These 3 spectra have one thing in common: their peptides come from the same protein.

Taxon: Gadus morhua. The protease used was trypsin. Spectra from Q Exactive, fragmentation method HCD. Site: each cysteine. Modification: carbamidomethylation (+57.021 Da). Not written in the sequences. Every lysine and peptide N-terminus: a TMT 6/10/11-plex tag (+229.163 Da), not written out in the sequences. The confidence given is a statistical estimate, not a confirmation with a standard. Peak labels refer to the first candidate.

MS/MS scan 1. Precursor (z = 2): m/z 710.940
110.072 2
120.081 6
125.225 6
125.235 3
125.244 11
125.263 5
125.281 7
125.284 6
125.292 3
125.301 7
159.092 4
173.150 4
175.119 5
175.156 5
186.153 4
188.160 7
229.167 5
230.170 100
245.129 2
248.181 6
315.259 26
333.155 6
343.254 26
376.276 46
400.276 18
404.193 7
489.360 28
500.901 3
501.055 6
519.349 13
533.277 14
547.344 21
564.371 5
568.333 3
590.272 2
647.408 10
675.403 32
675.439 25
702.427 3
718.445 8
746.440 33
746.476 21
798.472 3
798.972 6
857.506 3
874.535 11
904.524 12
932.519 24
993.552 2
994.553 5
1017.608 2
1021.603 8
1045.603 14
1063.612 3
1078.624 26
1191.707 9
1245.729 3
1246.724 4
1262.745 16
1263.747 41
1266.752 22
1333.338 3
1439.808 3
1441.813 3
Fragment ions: {"376.276": "y1 +K", "489.360": "y2 +L", "675.439": "y3 +W", "746.476": "y4 +A", "874.535": "y5 +Q", "1021.603": "y6 +F", "1078.624": "y7 +G", "343.254": "b1 +I", "400.276": "b2 +G", "547.344": "b3 +F", "675.403": "b4 +Q", "746.440": "b5 +A", "932.519": "b6 +W", "1045.603": "b7 +L", "857.506": "y5-NH3", "315.259": "a1", "519.349": "a3", "647.408": "a4", "718.445": "a5", "904.524": "a6", "1017.608": "a7", "702.427": "precursor-NH3^2", "333.155": "GFQ internal", "404.193": "GFQA internal", "120.081": "F immonium", "159.092": "W immonium", "230.170": "tag ion"}
Rank 1: IGFQAWLK (0.99)

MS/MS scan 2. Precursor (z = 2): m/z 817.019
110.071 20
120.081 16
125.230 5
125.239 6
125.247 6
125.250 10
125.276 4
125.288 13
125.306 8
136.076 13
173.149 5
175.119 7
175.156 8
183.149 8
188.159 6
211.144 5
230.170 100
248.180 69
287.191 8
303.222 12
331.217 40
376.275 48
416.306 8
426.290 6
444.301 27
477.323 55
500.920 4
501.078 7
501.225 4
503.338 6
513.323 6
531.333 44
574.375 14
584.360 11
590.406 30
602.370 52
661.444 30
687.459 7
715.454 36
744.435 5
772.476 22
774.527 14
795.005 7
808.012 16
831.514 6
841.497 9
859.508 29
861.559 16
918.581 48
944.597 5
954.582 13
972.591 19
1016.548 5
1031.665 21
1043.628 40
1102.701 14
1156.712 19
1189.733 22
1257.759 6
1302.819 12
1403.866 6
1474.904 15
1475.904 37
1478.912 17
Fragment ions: {"376.275": "y1 +K", "477.323": "y2 +T", "590.406": "y3 +I", "661.444": "y4 +A", "774.527": "y5 +L", "861.559": "y6 +S", "918.581": "y7 +G", "1031.665": "y8 +L", "1102.701": "y9 +A", "1189.733": "y10 +S", "1302.819": "y11 +L", "331.217": "b1 +T", "444.301": "b2 +L", "531.333": "b3 +S", "602.370": "b4 +A", "715.454": "b5 +L", "772.476": "b6 +G", "859.508": "b7 +S", "972.591": "b8 +L", "1043.628": "b9 +A", "1156.712": "b10 +I", "1257.759": "b11 +T", "426.290": "b2-H2O", "513.323": "b3-H2O", "584.360": "b4-H2O", "841.497": "b7-H2O", "954.582": "b8-H2O", "303.222": "a1", "416.306": "a2", "503.338": "a3", "574.375": "a4", "687.459": "a5", "831.514": "a7", "944.597": "a8", "808.012": "precursor-H2O^2", "230.170": "tag ion"}
Rank 1: TLSALGSLAITK (0.99)

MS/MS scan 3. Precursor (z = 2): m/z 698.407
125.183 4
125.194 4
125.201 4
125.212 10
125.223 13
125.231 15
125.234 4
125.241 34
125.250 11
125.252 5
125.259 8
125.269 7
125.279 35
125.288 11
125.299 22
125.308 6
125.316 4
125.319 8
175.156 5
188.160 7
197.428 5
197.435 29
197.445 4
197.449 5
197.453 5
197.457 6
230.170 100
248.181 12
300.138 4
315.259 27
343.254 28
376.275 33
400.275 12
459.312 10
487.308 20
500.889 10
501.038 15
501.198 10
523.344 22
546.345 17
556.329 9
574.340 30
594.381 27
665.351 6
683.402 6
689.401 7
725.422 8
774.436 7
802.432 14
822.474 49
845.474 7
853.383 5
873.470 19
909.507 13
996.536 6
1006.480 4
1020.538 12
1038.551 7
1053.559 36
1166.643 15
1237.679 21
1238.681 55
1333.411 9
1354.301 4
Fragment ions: {"376.275": "y1 +K", "523.344": "y2 +F", "594.381": "y3 +A", "725.422": "y4 +M", "822.474": "y5 +P", "909.507": "y6 +S", "996.536": "y7 +S", "1053.559": "y8 +G", "343.254": "b1 +I", "400.275": "b2 +G", "487.308": "b3 +S", "574.340": "b4 +S", "802.432": "b6 +PM", "873.470": "b7 +A", "1020.538": "b8 +F", "556.329": "b4-H2O", "315.259": "a1", "459.312": "a3", "546.345": "a4", "774.436": "a6", "845.474": "a7", "689.401": "precursor-H2O^2", "300.138": "PMA internal", "230.170": "tag ion"}
Rank 1: IGSSPMAFK (0.99)

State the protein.
Transgelin (TAGLN, A0A8C5FFR2).

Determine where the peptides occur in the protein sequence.
IGFQAWLK (57-64), IGSSPMAFK (86-94), TLSALGSLAITK (134-145).

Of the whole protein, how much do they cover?
Of 204 residues, they cover 29 (14%).